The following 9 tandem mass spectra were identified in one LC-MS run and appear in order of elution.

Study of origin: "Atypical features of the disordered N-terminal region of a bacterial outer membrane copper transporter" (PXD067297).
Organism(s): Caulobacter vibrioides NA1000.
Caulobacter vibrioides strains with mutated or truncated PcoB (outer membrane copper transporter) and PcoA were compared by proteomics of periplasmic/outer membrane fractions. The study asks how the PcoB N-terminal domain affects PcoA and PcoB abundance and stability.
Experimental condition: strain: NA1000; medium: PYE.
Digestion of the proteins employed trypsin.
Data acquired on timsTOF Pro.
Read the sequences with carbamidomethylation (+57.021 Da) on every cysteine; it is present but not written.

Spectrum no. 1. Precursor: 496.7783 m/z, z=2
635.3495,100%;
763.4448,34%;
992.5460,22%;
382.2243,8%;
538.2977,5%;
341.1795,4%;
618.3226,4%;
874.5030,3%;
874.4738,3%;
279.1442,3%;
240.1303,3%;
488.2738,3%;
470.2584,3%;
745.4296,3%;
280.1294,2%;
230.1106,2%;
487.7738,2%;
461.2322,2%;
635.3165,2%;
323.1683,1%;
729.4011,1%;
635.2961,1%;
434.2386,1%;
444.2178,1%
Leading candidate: TQKPSLYR
Confidence: 0.90
Modified residues: none
Precursor mass error: -3.1 ppm
Share of listed intensity explained: 88%
Protein: ATP-dependent Clp protease adapter protein ClpS (clpS, B8GZM8)
Organism: Caulobacter vibrioides
Residues the ladder does not order: T1-Q2, S5-R8
Ions assigned: 230.11 b2, 341.18 b3-NH3, 382.22 y6²⁺, 434.24 y3-NH3, 487.77 parent-H2O²⁺, 538.30 y4, 618.32 y5-NH3, 635.35 y5, 745.43 y6-H2O, 763.44 y6, 874.47 y7-NH3, 992.55 parent

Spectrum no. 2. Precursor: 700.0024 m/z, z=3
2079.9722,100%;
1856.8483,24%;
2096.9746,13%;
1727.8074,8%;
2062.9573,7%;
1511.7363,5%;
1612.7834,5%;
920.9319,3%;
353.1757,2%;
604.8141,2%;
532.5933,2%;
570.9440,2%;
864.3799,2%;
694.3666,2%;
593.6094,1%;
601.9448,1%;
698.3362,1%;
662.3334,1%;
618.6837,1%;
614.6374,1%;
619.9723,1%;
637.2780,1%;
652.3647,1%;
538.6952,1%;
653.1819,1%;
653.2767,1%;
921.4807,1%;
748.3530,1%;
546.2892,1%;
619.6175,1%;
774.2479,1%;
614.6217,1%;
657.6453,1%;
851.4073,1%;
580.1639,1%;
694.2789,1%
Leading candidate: QIEDTTSDYDKEKLQER
Confidence: 0.90
Modified residues: none
Precursor mass error: -0.4 ppm
Share of listed intensity explained: 23%
Protein: Chaperonin GroEL (groEL, B8H163)
Organism: Caulobacter vibrioides
Residues the ladder does not order: Q1-I2, T6-S7, Y9-R17
Ions assigned: 604.81 y9²⁺, 619.62 y15³⁺, 662.33 y10²⁺, 1511.74 y12, 1612.78 y13, 1727.81 y14, 1856.85 y15

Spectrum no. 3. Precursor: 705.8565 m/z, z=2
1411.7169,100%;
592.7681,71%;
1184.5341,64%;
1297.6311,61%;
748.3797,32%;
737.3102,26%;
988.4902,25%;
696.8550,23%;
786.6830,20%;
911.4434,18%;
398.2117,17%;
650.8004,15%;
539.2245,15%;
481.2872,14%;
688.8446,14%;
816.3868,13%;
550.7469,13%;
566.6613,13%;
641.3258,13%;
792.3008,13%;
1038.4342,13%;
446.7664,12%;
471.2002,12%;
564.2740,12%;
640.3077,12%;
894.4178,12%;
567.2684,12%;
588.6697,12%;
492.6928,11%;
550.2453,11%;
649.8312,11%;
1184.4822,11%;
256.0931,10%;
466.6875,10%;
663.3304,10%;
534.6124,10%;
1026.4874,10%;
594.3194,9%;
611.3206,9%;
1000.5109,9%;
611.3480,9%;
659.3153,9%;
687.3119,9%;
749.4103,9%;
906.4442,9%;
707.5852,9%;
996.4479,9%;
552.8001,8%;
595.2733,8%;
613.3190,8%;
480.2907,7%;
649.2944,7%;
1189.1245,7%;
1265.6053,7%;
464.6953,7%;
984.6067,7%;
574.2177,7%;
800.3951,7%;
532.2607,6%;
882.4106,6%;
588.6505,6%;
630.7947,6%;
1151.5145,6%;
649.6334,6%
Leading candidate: ILGTDYHMSFVK
Confidence: 0.99
Modified residues: none
Precursor mass error: -2.0 ppm
Share of listed intensity explained: 36%
Protein: Uncharacterized protein (CCNA_00906, A0A0H3C6S5)
Organism: Caulobacter vibrioides
Residues the ladder does not order: S9-K12
Ions assigned: 480.29 y4, 564.27 y9²⁺, 592.77 y10²⁺, 611.32 y5, 640.31 y11-H2O²⁺, 663.33 b6, 696.86 parent-H2O²⁺, 748.38 y6, 800.40 b7, 894.42 y7-NH3, 911.44 y7, 1026.49 y8, 1184.53 y10, 1297.63 y11

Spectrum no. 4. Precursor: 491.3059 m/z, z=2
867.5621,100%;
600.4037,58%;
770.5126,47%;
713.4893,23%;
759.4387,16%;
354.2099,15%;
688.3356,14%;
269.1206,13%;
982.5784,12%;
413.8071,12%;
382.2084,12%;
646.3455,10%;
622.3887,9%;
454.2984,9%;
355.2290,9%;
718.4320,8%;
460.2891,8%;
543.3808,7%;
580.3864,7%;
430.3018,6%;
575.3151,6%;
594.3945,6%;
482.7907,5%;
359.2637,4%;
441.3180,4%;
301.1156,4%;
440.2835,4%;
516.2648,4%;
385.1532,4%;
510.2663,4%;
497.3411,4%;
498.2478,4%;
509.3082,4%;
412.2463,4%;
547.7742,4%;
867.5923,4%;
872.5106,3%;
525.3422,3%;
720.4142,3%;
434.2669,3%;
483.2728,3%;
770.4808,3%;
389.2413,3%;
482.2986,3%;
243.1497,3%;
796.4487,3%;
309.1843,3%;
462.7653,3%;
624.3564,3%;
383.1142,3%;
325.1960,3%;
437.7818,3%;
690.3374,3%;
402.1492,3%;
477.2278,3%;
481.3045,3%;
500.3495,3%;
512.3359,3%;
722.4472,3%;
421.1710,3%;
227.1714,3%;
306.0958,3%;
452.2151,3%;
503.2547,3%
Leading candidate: GGPGLGLALVK
Confidence: 0.99
Modified residues: none
Precursor mass error: -4.7 ppm
Share of listed intensity explained: 56%
Protein: Sensor protein DivL (divL, Q9RQQ9)
Organism: Caulobacter vibrioides
Residues the ladder does not order: L9-K11
Ions assigned: 269.12 b4, 354.21 a5, 359.26 y3, 382.21 b5, 430.30 y4, 482.30 parent-H2O²⁺, 482.79 parent-NH3²⁺, 509.31 internal-PGLGLA, 543.38 y5, 600.40 y6, 713.49 y7, 718.43 b9-H2O, 770.51 y8, 867.56 y9

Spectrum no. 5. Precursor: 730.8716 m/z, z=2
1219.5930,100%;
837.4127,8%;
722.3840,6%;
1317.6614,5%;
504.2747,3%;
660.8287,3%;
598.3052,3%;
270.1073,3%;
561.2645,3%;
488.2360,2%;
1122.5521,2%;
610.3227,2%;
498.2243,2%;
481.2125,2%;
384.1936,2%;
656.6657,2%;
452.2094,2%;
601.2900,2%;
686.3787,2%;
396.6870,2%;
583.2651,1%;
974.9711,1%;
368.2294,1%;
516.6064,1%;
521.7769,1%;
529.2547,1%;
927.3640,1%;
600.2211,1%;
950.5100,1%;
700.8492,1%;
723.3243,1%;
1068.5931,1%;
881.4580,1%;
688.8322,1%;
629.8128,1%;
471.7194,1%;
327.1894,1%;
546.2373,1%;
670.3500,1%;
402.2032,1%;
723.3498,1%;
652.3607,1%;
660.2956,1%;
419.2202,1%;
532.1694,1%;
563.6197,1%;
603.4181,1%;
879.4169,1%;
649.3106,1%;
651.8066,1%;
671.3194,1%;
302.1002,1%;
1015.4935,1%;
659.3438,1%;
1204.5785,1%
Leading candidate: AAVPGDIDFATLDR
Confidence: 0.90
Modified residues: none
Precursor mass error: -1.4 ppm
Share of listed intensity explained: 66%
Protein: Glutamine--fructose-6-phosphate aminotransferase [isomerizing] (glmS, Q9ABV2)
Organism: Caulobacter vibrioides
Residues the ladder does not order: A1-V3, G5-D6, F9-A10, T11-R14
Ions assigned: 270.11 internal-PGD, 498.22 internal-PGDID, 504.27 y4, 601.29 y11-H2O²⁺, 722.38 y6, 837.41 y7, 950.51 y8, 1122.55 y10, 1219.59 y11

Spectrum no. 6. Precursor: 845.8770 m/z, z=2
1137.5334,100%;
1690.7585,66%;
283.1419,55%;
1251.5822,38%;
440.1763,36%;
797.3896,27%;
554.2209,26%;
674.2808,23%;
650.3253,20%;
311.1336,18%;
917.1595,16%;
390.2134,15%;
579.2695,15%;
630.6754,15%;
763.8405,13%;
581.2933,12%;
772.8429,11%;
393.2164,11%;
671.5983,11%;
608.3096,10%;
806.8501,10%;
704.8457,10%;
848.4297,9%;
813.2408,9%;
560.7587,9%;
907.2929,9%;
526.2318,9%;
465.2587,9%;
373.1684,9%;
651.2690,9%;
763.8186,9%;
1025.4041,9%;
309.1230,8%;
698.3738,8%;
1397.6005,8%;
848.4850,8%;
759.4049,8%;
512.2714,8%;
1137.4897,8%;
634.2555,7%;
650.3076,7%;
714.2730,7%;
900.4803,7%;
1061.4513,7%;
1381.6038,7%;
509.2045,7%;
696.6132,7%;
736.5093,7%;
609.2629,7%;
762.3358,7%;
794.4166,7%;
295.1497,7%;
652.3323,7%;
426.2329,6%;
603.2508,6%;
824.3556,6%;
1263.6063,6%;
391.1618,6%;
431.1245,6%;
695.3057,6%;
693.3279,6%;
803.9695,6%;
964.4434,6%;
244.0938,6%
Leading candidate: FYENPDQFADAFAR
Confidence: 0.90
Modified residues: none
Precursor mass error: -1.7 ppm
Share of listed intensity explained: 43%
Protein: Catalase-peroxidase (katG, O31066)
Organism: Caulobacter vibrioides
Residues the ladder does not order: F1-Y2, D6-Q7, A9-A11, F12-R14
Ions assigned: 283.14 a2, 311.13 b2, 391.16 internal-DQF, 393.22 y3, 440.18 b3, 554.22 b4, 560.76 y10-NH3²⁺, 634.26 b5-NH3, 650.33 y6, 651.27 b5, 763.84 y13-NH3²⁺, 797.39 y7, 1137.53 y10, 1251.58 y11

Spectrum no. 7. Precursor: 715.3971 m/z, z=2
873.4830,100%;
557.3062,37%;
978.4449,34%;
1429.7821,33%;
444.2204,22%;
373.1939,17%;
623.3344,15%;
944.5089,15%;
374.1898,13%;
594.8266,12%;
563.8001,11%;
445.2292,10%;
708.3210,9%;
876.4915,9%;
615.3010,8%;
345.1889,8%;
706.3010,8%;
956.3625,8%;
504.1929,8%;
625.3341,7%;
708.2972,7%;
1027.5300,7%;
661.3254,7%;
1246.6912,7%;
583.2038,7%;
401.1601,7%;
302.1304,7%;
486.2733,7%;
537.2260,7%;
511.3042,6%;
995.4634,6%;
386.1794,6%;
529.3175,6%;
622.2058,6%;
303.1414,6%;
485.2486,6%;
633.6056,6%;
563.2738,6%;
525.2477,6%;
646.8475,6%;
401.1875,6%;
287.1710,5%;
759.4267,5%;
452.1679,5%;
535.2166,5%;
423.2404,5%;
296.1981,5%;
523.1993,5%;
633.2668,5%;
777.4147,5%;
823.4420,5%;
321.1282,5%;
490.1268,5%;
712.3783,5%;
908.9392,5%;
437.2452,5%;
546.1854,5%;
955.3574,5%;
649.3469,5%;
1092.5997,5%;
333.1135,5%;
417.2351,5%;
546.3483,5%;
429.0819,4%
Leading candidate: IAGPFAPVYEPLR
Confidence: 0.90
Modified residues: none
Precursor mass error: +2.2 ppm
Share of listed intensity explained: 38%
Protein: Methyl-accepting chemotaxis protein (CCNA_02935, A0A0H3CDH1)
Organism: Caulobacter vibrioides
Residues the ladder does not order: I1-A2, P4-F5, P7-R13
Ions assigned: 437.25 y7²⁺, 486.27 b5, 529.32 a6, 557.31 b6, 594.83 y10²⁺, 623.33 y11²⁺, 873.48 y7, 944.51 y8, 1027.53 b10-H2O, 1429.78 parent

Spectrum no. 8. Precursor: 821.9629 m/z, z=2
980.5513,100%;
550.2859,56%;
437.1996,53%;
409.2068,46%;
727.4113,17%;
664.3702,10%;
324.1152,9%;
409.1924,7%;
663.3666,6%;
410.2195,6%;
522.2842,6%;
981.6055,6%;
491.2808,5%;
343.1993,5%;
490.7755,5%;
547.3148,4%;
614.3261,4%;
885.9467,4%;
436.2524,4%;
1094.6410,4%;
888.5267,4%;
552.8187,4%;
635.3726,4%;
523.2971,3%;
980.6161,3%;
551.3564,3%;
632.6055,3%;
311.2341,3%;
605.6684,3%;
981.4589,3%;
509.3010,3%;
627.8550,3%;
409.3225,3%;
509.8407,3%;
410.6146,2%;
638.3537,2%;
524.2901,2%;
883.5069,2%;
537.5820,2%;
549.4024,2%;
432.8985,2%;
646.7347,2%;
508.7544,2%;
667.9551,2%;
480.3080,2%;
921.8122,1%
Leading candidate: (-17.03)-QPDLLIPGVIAAEPAR
Confidence: 0.90
Modified residues: cyclisation to pyroglutamate on the N-terminus
Precursor mass error: +1.4 ppm
Share of listed intensity explained: 73%
Protein: Nicotinate-nucleotide--dimethylbenzimidazole phosphoribosyltransferase (CCNA_01367, A0A0H3C745)
Organism: Caulobacter vibrioides
Residues the ladder does not order: Q1-D3, G8-V9, A11-R16
Ions assigned: 324.12 b3, 409.21 a4, 437.20 b4, 490.78 y10²⁺, 491.28 y10²⁺ iso1, 547.31 y11²⁺, 550.29 b5, 614.33 y6, 635.37 a6, 663.37 b6, 727.41 y7, 883.51 y9, 980.55 y10

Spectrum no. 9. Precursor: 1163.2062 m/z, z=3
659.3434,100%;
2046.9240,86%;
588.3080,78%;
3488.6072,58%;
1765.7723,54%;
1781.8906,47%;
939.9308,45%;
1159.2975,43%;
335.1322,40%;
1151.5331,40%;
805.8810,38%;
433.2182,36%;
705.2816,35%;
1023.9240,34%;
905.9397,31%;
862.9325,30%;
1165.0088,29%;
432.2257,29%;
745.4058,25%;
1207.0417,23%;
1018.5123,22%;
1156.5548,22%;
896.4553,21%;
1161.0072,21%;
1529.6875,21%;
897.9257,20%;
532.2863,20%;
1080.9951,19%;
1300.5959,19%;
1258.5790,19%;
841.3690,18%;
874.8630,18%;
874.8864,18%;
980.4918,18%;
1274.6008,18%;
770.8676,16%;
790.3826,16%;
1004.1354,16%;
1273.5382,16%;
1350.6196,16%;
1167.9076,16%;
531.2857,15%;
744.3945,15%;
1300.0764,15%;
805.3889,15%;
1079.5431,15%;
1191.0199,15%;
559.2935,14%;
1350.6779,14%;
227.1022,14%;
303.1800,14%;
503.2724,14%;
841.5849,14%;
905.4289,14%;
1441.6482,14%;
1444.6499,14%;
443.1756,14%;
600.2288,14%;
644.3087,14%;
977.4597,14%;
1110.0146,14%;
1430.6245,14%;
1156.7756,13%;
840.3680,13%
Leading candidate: APGLYELFSEYGNPALSPEEFDSWEAGVEQR
Confidence: 0.90
Modified residues: none
Precursor mass error: +2.2 ppm
Share of listed intensity explained: 34%
Protein: Vitamin B12 receptor (CCNA_01826, A0A0H3C7I0)
Organism: Caulobacter vibrioides
Residues the ladder does not order: A1-L7, F8-E10, Y11-G12, P14-A15, S17-E25, Q30-R31
Ions assigned: 303.18 y2, 335.13 internal-YGN, 432.23 y3, 443.18 internal-SPEE, 531.29 y4, 588.31 y5, 659.34 y6, 744.39 b7, 874.86 y15-NH3²⁺, 939.93 y16²⁺, 1081.00 y19²⁺, 1191.02 y21²⁺, 1441.65 b13, 1765.77 y15, 2046.92 y18